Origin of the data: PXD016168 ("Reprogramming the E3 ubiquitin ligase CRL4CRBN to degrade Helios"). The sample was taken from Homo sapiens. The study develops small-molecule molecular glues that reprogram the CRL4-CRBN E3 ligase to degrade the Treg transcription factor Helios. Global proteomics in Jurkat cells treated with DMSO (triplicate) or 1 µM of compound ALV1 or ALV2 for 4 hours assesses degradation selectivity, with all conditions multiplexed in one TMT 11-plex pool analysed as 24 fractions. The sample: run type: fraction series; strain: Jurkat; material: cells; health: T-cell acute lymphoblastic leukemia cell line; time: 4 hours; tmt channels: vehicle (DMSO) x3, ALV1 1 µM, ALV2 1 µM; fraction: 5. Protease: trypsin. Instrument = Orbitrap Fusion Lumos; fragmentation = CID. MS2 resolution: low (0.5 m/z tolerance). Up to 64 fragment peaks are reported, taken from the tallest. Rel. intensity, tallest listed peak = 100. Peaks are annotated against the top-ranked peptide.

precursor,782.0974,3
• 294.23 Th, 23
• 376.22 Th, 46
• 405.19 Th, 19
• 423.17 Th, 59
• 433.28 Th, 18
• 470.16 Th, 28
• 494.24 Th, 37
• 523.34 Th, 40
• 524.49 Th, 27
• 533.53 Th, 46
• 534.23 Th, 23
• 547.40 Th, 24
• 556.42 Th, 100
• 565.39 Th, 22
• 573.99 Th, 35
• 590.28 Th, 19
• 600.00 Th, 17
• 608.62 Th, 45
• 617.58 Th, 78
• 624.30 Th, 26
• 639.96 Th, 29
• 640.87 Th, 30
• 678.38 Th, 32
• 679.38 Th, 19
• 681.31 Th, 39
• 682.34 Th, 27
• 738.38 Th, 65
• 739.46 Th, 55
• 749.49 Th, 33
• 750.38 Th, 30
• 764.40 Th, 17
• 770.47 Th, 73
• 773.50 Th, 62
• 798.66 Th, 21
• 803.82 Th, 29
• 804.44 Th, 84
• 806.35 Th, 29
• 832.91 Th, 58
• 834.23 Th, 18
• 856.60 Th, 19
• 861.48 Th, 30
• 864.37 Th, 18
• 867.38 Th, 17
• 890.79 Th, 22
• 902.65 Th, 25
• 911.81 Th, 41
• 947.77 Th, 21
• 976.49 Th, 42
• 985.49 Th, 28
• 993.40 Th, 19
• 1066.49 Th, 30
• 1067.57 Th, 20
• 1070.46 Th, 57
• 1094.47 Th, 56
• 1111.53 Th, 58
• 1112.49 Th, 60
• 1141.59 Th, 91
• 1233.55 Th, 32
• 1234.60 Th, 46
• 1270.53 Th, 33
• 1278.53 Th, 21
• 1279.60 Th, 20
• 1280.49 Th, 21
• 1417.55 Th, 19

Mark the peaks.
ion	m/z
y1+	376.22
y2+	523.34
y3+	624.30
y4+	681.31
y5+	738.38
y6+	867.38
y8+	1111.53
y8++	556.42
y9++	600.00
y13++	798.66
y14++	834.23
y15++	890.79
b3+	565.39
b4+	678.38
b5+	749.49
b6+	806.35
b9++	573.99
b10+	1233.55
b10++	617.58
b13++	803.82
b14++	832.91
b16++	911.81
b17++	985.49
b16-H2O++	902.65
b3-H2O+ or y8-H2O++	547.40

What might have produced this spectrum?
  [+229.1629]-HVVIAGPQDSPFEGGTFK[+229.1629]	0.99

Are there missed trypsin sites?
Zero.

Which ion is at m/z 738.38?
The peak at m/z 738.38 comes from y5+, that is, the last 5 residues (GGTFK), charge 1+.

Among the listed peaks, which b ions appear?
b3, b4, b5, b6, b9, b10, b13, b14, b16 and b17.